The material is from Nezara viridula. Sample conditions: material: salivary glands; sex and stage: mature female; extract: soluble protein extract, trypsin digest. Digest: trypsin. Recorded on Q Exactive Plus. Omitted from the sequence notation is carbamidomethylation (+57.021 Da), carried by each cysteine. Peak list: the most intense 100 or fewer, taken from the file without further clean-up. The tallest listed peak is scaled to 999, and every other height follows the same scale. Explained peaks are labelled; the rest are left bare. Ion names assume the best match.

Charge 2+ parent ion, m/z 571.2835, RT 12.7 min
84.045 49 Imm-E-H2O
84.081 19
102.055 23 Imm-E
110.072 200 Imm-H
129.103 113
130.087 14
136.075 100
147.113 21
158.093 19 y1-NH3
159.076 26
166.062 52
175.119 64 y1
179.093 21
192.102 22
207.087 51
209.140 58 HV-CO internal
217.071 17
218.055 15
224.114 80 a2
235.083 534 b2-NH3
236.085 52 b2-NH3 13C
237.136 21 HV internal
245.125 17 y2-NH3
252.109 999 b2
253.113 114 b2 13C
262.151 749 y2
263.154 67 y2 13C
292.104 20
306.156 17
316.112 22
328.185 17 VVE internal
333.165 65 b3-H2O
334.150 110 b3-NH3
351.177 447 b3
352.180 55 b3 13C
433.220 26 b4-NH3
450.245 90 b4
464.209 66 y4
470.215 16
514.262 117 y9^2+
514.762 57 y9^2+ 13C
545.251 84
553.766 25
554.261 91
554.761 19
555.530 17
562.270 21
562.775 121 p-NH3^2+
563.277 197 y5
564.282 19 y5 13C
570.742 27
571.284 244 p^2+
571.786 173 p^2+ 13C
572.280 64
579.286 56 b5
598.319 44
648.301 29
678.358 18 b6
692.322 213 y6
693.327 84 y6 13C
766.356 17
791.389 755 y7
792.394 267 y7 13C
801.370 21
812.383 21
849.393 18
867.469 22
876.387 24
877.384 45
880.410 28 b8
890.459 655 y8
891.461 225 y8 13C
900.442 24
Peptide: NHVVEVSDSR, 99%
Mods: none
Matched intensity: 86%
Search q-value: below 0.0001